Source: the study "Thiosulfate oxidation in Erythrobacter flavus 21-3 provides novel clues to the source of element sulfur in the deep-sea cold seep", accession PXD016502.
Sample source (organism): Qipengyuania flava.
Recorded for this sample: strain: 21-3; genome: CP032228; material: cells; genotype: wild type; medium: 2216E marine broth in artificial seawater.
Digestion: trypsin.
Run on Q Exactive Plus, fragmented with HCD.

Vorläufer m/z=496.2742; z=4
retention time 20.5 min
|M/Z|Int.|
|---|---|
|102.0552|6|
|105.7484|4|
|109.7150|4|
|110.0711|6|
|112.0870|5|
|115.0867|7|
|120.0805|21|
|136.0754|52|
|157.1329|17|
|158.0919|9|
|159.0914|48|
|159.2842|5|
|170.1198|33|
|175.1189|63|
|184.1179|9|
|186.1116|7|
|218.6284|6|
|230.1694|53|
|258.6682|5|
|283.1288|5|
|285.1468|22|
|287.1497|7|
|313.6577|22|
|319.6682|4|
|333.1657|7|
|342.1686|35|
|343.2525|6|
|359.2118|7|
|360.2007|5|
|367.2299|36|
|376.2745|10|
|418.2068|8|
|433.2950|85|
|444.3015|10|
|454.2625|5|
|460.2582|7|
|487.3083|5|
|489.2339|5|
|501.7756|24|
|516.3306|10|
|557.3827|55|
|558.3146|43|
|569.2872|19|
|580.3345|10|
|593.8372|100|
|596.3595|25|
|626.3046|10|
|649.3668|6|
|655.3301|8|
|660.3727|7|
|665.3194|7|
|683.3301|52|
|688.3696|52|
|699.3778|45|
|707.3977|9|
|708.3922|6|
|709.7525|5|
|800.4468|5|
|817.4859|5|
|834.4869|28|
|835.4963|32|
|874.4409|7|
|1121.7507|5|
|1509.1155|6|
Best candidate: [TMT6plex]-HSDGGIALFRPLENAR
Probability correct: 0.99
Next best: none close
Modified residues: a TMT 6/10/11-plex tag on the N-terminus
Formula: C84[13C]4H141N26[15N]O25
Monoisotopic mass: 1981.0696 Da
Error: -1.0 ppm
Protein match: Branched-chain-amino-acid aminotransferase (D0Y83_08555, A0A5P6NDP3)
Order taken from the database: F9-R10, P11-E13, N14-A15
Annotated peaks: [(102.0552, "imm. E"), (110.0711, "imm. H"), (112.0870, "imm. R-NH3"), (120.0805, "imm. F"), (158.0919, "y1-NH3"), (175.1189, "y1"), (184.1179, "b1²⁺"), (218.6284, "b2-H2O²⁺"), (230.1694, "intact tag"), (285.1468, "b3²⁺"), (313.6577, "b4²⁺"), (333.1657, "b5-H2O²⁺"), (342.1686, "b5²⁺"), (360.2007, "y3"), (367.2299, "b1"), (454.2625, "b2"), (501.7756, "y8²⁺"), (558.3146, "y9²⁺"), (569.2872, "b3"), (593.8372, "y10²⁺"), (626.3046, "b4"), (665.3194, "b5-H2O"), (683.3301, "b5"), (699.3778, "y6"), (707.3977, "y13²⁺")]